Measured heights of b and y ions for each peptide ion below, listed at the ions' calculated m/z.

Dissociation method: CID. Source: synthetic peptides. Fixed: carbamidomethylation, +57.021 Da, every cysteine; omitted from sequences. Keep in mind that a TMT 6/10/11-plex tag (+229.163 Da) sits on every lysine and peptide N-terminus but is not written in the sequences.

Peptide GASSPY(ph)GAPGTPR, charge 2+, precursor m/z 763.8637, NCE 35
272.172 31 = y2, 287.192 12 = b1, 358.229 39 = b2, 373.219 12 = y3, 430.241 5 = y4
445.261 38 = b3, 449.695 4 = y8²⁺, 498.221 2 = y9²⁺, 527.294 100 = y5, 532.293 98 = b4
585.253 1 = y11²⁺, 598.331 6 = y6, 629.346 2 = b5, 655.352 10 = y7, 872.375 5 = b6
898.382 5 = y8, 929.397 8 = b7, 995.435 96 = y9, 1000.434 88 = b8, 1082.467 28 = y10
1097.487 2 = b9, 1154.508 11 = b10, 1169.499 16 = y11, 1240.536 4 = y12, 1255.556 8 = b11
1352.609 8 = b12

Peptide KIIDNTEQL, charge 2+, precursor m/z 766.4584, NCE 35
464.815 27 = b4²⁺, 521.837 6 = b5²⁺, 572.361 10 = b6²⁺, 587.428 5 = b1, 604.294 1 = y5
636.882 45 = b7²⁺, 700.911 100 = b8²⁺, 813.596 5 = b3, 928.623 11 = b4, 1042.666 3 = b5
1143.714 3 = b6, 1272.756 8 = b7

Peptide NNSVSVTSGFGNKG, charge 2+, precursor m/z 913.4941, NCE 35
344.213 11 = b1, 433.297 7 = y2, 458.256 18 = b2, 498.769 4 = y8²⁺, 545.288 39 = b3
547.340 10 = y3, 548.303 2 = y9²⁺, 591.819 2 = y10²⁺, 604.362 24 = y4, 641.354 2 = y11²⁺
644.357 57 = b4, 684.870 4 = y12²⁺, 731.389 44 = b5, 741.891 90 = y13²⁺, 751.430 15 = y5
808.451 39 = y6, 830.457 37 = b6, 875.978 94 = b13²⁺, 895.484 100 = y7, 931.505 25 = b7
996.531 88 = y8, 1018.537 13 = b8, 1075.558 13 = b9, 1095.600 23 = y9, 1182.632 70 = y10
1222.627 18 = b10, 1279.648 9 = b11, 1281.700 20 = y11, 1368.732 10 = y12, 1393.691 4 = b12
1482.775 13 = y13

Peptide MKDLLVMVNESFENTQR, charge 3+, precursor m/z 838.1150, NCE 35
359.738 2 = b2²⁺, 361.211 1 = b1, 404.225 3 = y3, 417.251 90 = b3²⁺, 473.793 43 = b4²⁺
518.268 14 = y4, 530.335 100 = b5²⁺, 579.870 91 = b6²⁺, 645.390 84 = b7²⁺, 647.311 13 = y5
677.806 4 = y11²⁺, 694.924 42 = b8²⁺, 718.469 2 = b2, 751.946 26 = b9²⁺, 783.883 1 = y13²⁺
794.379 20 = y6, 816.467 26 = b10²⁺, 859.983 10 = b11²⁺, 881.411 43 = y7, 933.517 4 = b12²⁺
946.580 5 = b4, 998.038 20 = b13²⁺, 1010.454 21 = y8, 1055.060 9 = b14²⁺, 1059.664 13 = b5
1076.567 4 = y16²⁺, 1105.584 6 = b15²⁺, 1124.497 57 = y9, 1158.732 14 = b6, 1169.613 8 = b16²⁺
1223.565 27 = y10, 1289.773 7 = b7, 1354.606 23 = y11, 1388.841 4 = b8, 1453.674 10 = y12
1566.758 2 = y13, 1679.842 8 = y14

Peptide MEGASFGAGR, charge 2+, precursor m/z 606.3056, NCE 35
175.119 5 = y1, 232.140 2 = y2, 303.178 2 = y3, 333.172 18 = y7²⁺, 360.199 11 = y4
361.211 35 = b1, 490.253 73 = b2, 507.267 14 = y5, 547.275 21 = b3, 594.299 15 = y6
618.312 27 = b4, 665.337 11 = y7, 705.344 49 = b5, 722.358 100 = y8, 851.401 65 = y9
852.412 45 = b6, 909.434 39 = b7, 980.471 37 = b8, 1037.492 32 = b9

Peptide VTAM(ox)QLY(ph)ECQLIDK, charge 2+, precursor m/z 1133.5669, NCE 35
329.239 6 = b1, 376.276 100 = y1, 430.286 16 = b2, 491.303 52 = y2, 501.323 27 = b3
567.805 1 = y7²⁺, 604.387 29 = y3, 648.359 19 = b4, 689.320 1 = y8²⁺, 717.471 28 = y4
776.417 24 = b5, 845.529 15 = y5, 883.409 5 = y11²⁺, 889.501 31 = b6, 918.927 4 = y12²⁺
969.451 18 = y13²⁺, 1005.560 31 = y6, 1134.603 1 = y7, 1261.574 18 = b8, 1377.632 24 = y8
1421.604 9 = b9, 1490.716 24 = y9, 1549.663 10 = b10, 1618.775 1 = y10, 1662.747 12 = b11
1765.810 9 = y11, 1775.831 15 = b12, 1836.847 8 = y12, 1890.858 37 = b13, 1937.895 11 = y13

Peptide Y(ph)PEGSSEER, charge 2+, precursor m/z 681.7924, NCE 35
304.162 60 = y2, 433.204 7 = y3, 445.696 22 = y8²⁺, 473.200 68 = b1, 520.236 9 = y4
570.253 3 = b2, 607.268 10 = y5, 664.290 100 = y6, 699.295 44 = b3, 756.317 17 = b4
793.332 2 = y7, 843.349 7 = b5, 890.385 86 = y8, 930.381 2 = b6, 1059.423 40 = b7
1188.466 30 = b8

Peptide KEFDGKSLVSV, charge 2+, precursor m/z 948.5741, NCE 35
587.428 10 = b1, 696.926 12 = b6²⁺, 716.471 10 = b2, 740.442 13 = b7²⁺, 796.984 43 = b8²⁺
846.519 99 = b9²⁺, 861.561 4 = y6, 863.539 5 = b3, 890.035 23 = b10²⁺, 918.582 87 = y7
978.566 100 = b4, 1033.609 4 = y8, 1035.588 1 = b5, 1180.677 6 = y9, 1309.720 6 = y10

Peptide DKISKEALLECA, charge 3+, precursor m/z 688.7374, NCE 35
250.086 9 = y2, 345.197 13 = b1, 351.731 4 = b2²⁺, 379.128 2 = y3, 408.273 4 = b3²⁺
630.418 7 = b5²⁺, 694.939 24 = b6²⁺, 730.458 29 = b7²⁺, 787.000 82 = b8²⁺, 815.539 4 = b3
843.542 71 = b9²⁺, 860.508 29 = y11²⁺, 908.063 100 = b10²⁺, 1249.666 2 = y9

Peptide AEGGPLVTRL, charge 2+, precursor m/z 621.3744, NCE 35
288.203 2 = y2, 301.207 27 = b1, 389.251 12 = y3, 430.250 56 = b2, 471.274 4 = y9²⁺
487.271 11 = b3, 488.319 7 = y4, 544.293 44 = b4, 555.827 95 = b9²⁺, 641.346 4 = b5
698.456 15 = y6, 754.430 95 = b6, 755.477 17 = y7, 812.499 100 = y8, 853.498 87 = b7
941.541 49 = y9, 954.546 23 = b8

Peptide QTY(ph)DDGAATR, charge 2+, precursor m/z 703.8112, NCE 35
276.167 4 = y2, 347.204 5 = y3, 358.229 14 = b1, 418.241 10 = y4, 459.276 6 = b2
474.677 28 = y8²⁺, 475.262 93 = y5, 525.200 5 = y9²⁺, 590.289 37 = y6, 817.333 41 = b4
932.360 100 = b5, 948.346 4 = y8, 989.381 8 = b6, 1049.394 12 = y9, 1060.419 11 = b7
1131.456 9 = b8, 1232.503 18 = b9

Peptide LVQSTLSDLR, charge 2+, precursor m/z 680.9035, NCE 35
288.203 72 = y2, 343.254 9 = b1, 442.323 8 = b2, 570.381 7 = b3, 657.413 3 = b4
704.394 1 = y6, 758.461 5 = b5, 791.426 4 = y7, 871.545 6 = b6, 919.484 6 = y8
958.577 4 = b7, 1018.553 11 = y9, 1073.604 100 = b8, 1186.688 4 = b9

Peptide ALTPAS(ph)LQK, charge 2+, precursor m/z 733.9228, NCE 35
301.207 19 = b1, 376.276 40 = y1, 414.291 38 = b2, 428.231 3 = y5²⁺, 476.757 3 = y6²⁺
504.334 13 = y2, 515.339 100 = b3, 527.281 1 = y7²⁺, 612.392 5 = b4, 617.418 55 = y3
683.429 1 = b5, 784.417 10 = y4, 850.427 2 = b6, 855.454 42 = y5, 952.507 51 = y6
963.511 2 = b7, 1053.554 12 = y7, 1091.570 13 = b8, 1166.638 5 = y8